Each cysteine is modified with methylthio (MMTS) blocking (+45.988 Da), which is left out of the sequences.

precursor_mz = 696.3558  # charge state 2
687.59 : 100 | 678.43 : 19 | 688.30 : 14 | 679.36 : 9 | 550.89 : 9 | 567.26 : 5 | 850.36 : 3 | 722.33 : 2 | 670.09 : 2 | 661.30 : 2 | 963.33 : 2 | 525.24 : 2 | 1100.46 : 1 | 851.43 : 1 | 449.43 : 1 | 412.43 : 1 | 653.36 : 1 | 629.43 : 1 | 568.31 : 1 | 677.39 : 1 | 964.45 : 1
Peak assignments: 722.33 (y7); 850.36 (y8 +Q); 550.89 (y10²⁺ +HI); 670.09 (b5); 687.59 (precursor-H2O²⁺); 688.30 (precursor-NH3²⁺); 851.43 (y8 13C)
Ranking:
1) QYHIQSSVSTNK (confidence 90%)
PTMs: none
Theoretical neutral mass: 1390.6841 Da
Precursor error: +9.3 ppm
Cleavages seen: 3 of 11
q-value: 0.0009
Observed mass: 1390.697 Da

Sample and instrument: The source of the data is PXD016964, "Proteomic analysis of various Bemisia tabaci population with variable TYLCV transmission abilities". Species: Bemisia tabaci. Sample conditions: material: whole adult insects; medium: cotton seedlings. Proteolysis: trypsin. The data come from LTQ Orbitrap Velos. Fragments were measured at unit resolution, so match them within 0.5 m/z.